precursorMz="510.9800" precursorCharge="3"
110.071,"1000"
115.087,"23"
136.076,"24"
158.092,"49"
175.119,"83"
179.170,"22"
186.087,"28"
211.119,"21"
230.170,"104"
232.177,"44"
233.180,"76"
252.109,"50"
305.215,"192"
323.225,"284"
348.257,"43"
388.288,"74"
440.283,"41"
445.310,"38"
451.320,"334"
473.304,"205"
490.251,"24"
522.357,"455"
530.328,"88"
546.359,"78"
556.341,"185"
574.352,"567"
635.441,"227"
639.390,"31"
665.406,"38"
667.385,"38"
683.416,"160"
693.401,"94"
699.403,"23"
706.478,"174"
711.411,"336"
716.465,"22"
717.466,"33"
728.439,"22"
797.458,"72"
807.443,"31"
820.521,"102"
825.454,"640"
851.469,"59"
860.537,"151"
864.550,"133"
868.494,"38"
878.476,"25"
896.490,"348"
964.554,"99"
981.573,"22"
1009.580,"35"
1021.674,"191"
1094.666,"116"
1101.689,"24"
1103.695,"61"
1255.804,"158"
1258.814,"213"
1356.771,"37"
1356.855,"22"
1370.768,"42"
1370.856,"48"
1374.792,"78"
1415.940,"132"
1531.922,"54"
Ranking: {"[TMTpro]-PATHNALAK[TMTpro]": 0.99}
Theoretical neutral mass: 1529.9175 Da; Precursor error: +0.4 ppm; Bonds covered: 7 of 8; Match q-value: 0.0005; Order taken from the database: P1-A2
Marked peaks:
m/z 110.07: immonium H
m/z 158.09: int NA-CO
m/z 186.09: int NA
m/z 252.11: int HN
m/z 305.22: whole tag
m/z 445.31: a2
m/z 451.32: y1
m/z 473.30: b2
m/z 522.36: y2
m/z 546.36: a3
m/z 556.34: b3-H2O
m/z 574.35: b3
m/z 635.44: y3
m/z 683.42: a4
m/z 693.40: b4-H2O
m/z 706.48: y4
m/z 711.41: b4
m/z 797.46: a5
m/z 807.44: b5-H2O
m/z 820.52: y5
m/z 825.45: b5
m/z 868.49: a6
m/z 878.48: b6-H2O
m/z 896.49: b6
m/z 981.57: a7
m/z 1009.58: b7

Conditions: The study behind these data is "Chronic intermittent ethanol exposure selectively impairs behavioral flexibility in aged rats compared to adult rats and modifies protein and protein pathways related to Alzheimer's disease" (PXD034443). The sample under study is from Rattus norvegicus. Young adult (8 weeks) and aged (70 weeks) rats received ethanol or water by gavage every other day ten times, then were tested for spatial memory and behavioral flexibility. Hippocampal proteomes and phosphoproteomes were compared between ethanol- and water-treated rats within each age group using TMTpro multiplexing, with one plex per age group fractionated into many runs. Conditions of this sample: material: hippocampus; time: aged (70 weeks old at start); tmt mix: ethanol gavage and water gavage rats; fraction: 10. Enzyme used for proteolysis: trypsin. The instrument was Q Exactive HF.